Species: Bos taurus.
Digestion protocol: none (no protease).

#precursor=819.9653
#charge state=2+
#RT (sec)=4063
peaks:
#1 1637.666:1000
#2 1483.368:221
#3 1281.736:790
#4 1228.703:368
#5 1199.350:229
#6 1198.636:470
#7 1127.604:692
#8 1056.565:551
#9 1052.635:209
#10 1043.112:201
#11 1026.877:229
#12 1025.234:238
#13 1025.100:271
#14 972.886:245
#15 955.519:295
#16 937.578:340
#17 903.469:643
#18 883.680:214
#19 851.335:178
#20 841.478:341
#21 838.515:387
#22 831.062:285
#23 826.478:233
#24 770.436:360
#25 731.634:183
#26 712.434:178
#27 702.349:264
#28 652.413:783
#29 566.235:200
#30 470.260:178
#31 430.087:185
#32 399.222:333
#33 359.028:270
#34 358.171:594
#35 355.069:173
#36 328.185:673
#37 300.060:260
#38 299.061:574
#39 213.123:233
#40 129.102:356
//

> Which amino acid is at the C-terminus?
That is glycine (G).

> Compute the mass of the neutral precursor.
1637.916 Da, found by subtracting 1.00728 from the m/z and multiplying the difference by 2.

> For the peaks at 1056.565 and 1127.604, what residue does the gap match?
Difference 71.039, in line with alanine (A) (residue mass 71.037).

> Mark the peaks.
b3 (328.185); y4 (358.171); int. DVIA (399.222); y7 (712.434); y8 (826.478); y9 (955.519); y10 (1056.565); y11 (1127.604); y12 (1198.636); b12 (1281.736)

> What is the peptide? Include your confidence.
- IDVIAATENIKLPNAG (highly likely)
Likely also present: VPDVYQVSVPVRLPA [z=2] - y6 (652.413); b6 (702.349); y8 (838.515); y9 (937.578); y11 (1228.703)